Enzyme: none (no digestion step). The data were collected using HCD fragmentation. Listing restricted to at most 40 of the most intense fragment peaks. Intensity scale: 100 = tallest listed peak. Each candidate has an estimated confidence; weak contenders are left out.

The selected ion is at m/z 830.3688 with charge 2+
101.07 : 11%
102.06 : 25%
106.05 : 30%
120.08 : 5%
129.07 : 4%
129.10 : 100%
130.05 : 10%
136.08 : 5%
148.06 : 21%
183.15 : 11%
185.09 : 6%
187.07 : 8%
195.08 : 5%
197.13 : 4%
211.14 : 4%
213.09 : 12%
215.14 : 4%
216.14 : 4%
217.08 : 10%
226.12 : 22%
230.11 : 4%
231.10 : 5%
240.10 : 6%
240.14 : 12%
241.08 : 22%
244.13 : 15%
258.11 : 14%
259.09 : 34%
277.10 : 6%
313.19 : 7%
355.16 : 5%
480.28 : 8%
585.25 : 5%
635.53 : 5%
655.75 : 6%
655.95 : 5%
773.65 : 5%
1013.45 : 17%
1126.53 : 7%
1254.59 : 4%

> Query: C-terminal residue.
It is glutamate (E).

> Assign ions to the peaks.
Q immonium = 101.07 | E immonium = 102.06 | y1-H2O = 130.05 | y1 = 148.06 | b2 = 197.13 | y2-H2O = 259.09 | y2 = 277.10 | b5 = 480.28 | b10 = 1013.45 | b11 = 1126.53 | b12 = 1254.59

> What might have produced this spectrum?
VPSPVSSEDDLQEEE
P(correct): 99%

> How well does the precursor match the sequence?
We calculate m/z 830.3652, so the error is +4.3 ppm.